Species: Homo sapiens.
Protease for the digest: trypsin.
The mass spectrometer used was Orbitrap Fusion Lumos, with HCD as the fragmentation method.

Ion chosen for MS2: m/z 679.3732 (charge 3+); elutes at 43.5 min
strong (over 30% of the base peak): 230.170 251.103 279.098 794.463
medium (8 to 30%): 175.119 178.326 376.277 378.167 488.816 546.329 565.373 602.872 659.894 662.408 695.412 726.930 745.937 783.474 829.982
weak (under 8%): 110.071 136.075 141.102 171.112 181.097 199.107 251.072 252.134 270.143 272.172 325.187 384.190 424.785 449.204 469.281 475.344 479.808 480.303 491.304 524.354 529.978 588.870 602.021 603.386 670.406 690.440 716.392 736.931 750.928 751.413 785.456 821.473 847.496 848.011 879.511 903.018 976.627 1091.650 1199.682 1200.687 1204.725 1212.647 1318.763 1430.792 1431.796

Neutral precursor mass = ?
M = (m/z − 1.00728) × 3 = 2035.098 Da.

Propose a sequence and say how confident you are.
DYVAPTANLDQK(+229.16)DK(+229.16) (0.99)

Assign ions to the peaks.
{"immonium Y": 136.075, "internal-VA": 171.112, "internal-PT-H2O": 181.097, "internal-PT": 199.107, "whole tag": 230.170, "a2": 251.103, "b2": 279.098, "y1": 376.277, "b3": 378.167, "internal-PTAN": 384.190, "y3++": 424.785, "b4": 449.204, "y4-H2O++": 479.808, "y4-NH3++": 480.303, "y4++": 488.816, "y2": 491.304, "y5++": 546.329, "y6++": 602.872, "y7++": 659.894, "y8++": 695.412, "y9-H2O++": 736.931, "y9++": 745.937, "y10-H2O++": 785.456, "y10++": 794.463, "y11-NH3++": 821.473, "y11++": 829.982, "y12++": 879.511, "y4": 976.627, "y5": 1091.650, "y6": 1204.725}

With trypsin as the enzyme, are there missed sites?
The missed-cleavage count is 1, with no cut after K12.

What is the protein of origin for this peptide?
Staphylococcal nuclease domain-containing protein 1 (SND1, Q7KZF4), residues 328 to 341.

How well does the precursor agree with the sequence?
Calculated m/z: 679.3737; error: -0.7 ppm.

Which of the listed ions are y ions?
y1, y2, y3, y4, y5, y6, y7, y8, y9, y10, y11 and y12.